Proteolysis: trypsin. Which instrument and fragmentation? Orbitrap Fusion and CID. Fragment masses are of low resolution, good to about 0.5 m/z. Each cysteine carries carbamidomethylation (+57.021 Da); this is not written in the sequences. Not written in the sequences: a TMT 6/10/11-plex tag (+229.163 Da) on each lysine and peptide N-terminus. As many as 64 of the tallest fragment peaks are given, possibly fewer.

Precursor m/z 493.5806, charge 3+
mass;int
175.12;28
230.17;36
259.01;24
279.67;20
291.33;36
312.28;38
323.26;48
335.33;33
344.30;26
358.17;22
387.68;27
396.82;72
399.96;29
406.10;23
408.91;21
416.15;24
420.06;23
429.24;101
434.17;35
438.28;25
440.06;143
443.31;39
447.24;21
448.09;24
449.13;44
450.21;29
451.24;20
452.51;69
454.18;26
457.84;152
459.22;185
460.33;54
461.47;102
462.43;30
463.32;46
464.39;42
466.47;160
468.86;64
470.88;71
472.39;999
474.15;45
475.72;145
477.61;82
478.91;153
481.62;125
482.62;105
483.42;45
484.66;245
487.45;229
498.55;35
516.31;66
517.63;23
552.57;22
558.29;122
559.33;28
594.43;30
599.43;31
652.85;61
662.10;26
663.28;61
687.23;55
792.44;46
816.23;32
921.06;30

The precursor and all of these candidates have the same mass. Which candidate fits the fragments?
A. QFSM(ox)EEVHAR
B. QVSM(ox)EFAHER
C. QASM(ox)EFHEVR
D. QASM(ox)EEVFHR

D
Matching b and y ions: 5 for A, 3 for B, 12 for C and 18 for D.

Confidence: 99%
Fragment ions: 175.12 is y1, 312.28 is y2, 344.30 is y5++, 358.17 is b1, 429.24 is b2, 459.22 is y3, 460.33 is y3 13C, 461.47 is b6++, 487.45 is precursor-H2O+++, 516.31 is b3, 558.29 is y4, 559.33 is y4 13C, 652.85 is b9++, 663.28 is b4, 792.44 is b5